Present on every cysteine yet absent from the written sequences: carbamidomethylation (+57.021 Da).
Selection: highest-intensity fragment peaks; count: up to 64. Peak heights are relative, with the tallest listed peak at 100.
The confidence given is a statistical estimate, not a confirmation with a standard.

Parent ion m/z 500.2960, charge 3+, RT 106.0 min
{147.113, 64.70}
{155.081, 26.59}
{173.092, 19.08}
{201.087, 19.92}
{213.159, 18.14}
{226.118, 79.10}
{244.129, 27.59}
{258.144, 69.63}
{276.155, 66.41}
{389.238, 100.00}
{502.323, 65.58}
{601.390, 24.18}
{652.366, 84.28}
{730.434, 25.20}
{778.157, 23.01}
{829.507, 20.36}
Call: EAIDKIVEVLLEK
Probability: 99%
Formula: C68H119N15O22 | Calculated monoisotopic mass: 1497.8654 Da | Backbone bonds with an ion: 8 of 12 | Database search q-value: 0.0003 | Measured neutral mass: 1497.866 Da | Stretches of unproven order: E1-A2, I3-I6
Interpreted peaks: y1 (147.11) | a2 (173.09) | b2 (201.09) | int(IV) (213.16) | int(DK) (244.13) | y2-H2O (258.14) | y2 (276.16) | y3 (389.24) | y4 (502.32) | y5 (601.39) | b6-H2O (652.37) | y6 (730.43) | y7 (829.51)

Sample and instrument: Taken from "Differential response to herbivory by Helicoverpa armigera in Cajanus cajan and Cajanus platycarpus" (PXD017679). Organism of origin: Cajanus cajan. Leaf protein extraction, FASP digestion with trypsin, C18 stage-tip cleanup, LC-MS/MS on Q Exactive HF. The sample: material: leaf. Cleaved with trypsin. Acquisition was done on Q Exactive HF.